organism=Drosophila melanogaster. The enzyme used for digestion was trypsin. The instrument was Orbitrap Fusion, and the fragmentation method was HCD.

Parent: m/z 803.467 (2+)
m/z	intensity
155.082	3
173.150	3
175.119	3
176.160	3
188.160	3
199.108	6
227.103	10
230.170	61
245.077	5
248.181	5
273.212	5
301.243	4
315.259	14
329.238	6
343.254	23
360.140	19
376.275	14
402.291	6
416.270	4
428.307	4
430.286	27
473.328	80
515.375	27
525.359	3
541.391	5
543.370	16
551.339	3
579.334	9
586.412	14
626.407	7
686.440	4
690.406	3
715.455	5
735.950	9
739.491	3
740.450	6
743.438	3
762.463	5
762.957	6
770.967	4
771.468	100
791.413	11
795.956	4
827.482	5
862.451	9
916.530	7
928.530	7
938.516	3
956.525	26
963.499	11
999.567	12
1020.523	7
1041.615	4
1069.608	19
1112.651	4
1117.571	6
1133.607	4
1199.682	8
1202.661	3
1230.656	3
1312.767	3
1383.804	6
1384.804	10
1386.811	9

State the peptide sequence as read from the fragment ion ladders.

With m/z 803.467 and charge 2+, the precursor has a neutral mass of 1604.919 Da.

y series, C-terminal end first, starting from the mass of water plus a proton (19.018):
y1 376.275: +357.257 = K(+229.16)
y2 473.328: +97.053 = P
y3 586.412: +113.084 = L/I
y4 715.455: +129.043 = E
y6 916.530: +201.075 = a gap that fits N + S (order open)
What is left from the last y ion to MH+: 689.40 = an unassigned stretch

b series from the N-terminal end, starting value H+ (1.007):
b1 343.254: +342.247 = L/I with the terminal +229.16
b2 430.286: +87.032 = S
b3 543.370: +113.084 = L/I
b4 690.406: +147.036 = M(+15.99)
b? 1020.523: +330.117 = an unassigned stretch
b? 1133.607: +113.084 = L/I
b? 1230.656: +97.049 = P
Delta (MH+ - H2O - last b): 357.26 = K(+229.16)

Result: (+229.16)-LSLM(+15.99)[201.075 Da]ELPK(+229.16), incomplete where a mass is shown. Each L may be isoleucine.

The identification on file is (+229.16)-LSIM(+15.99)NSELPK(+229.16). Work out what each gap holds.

NS weighs 201.075, for the gap of 201.075.
Calculated mass 1604.921 Da; observed 1604.919 Da.

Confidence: 99%
Peak assignments:
cleaved tag	230.170
a(1)	315.259
b(1)	343.254
y(1)	376.275
a(2)	402.291
b(2)	430.286
y(2)	473.328
a(3)	515.375
b(3)-H2O	525.359
b(3)	543.370
y(3)	586.412
b(4)-CH4SO	626.407
b(4)	690.406
y(4)	715.455
b(5)-CH4SO	740.450
p-CH4SO++	771.468
b(6)-CH4SO	827.482
y(6)	916.530
b(7)-CH4SO	956.525
y(7)-CH4SO	999.567
b(7)	1020.523
b(8)-CH4SO	1069.608
y(8)-CH4SO	1112.651
b(8)	1133.607
y(9)-CH4SO	1199.682
a(9)	1202.661
b(9)	1230.656